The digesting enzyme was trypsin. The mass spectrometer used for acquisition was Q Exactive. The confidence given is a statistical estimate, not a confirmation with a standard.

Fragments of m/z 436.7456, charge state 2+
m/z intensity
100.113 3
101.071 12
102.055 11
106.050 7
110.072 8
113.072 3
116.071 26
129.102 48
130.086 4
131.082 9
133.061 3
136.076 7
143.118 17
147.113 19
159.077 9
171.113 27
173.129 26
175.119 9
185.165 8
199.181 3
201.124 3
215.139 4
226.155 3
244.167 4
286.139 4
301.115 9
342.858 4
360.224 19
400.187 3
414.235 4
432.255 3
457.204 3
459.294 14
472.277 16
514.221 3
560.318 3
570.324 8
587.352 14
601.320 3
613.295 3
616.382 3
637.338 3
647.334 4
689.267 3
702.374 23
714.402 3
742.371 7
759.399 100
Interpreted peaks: 147.113: y1 +K | 360.224: y3 +NV | 459.294: y4 +V | 587.352: y5 +Q | 702.374: y6 +D | 759.399: y7 +G | 171.113: b2 +LG | 286.139: b3 +D | 129.102: y1-H2O | 130.086: y1-NH3 | 570.324: y5-NH3 | 742.371: y7-NH3 | 143.118: a2 | 301.115: int GDQ | 457.204: int DQVN | 101.071: imm(Q)
Best match: LGDQVNVK
Match probability: 99%
Not ruled out: none in contention
Precursor mass error: +0.4 ppm | Explained intensity: 62% | Backbone bonds with an ion: 6 of 7 | Peptide ends: one end was not made by the enzyme | Residues whose order the peaks leave open: N6-V7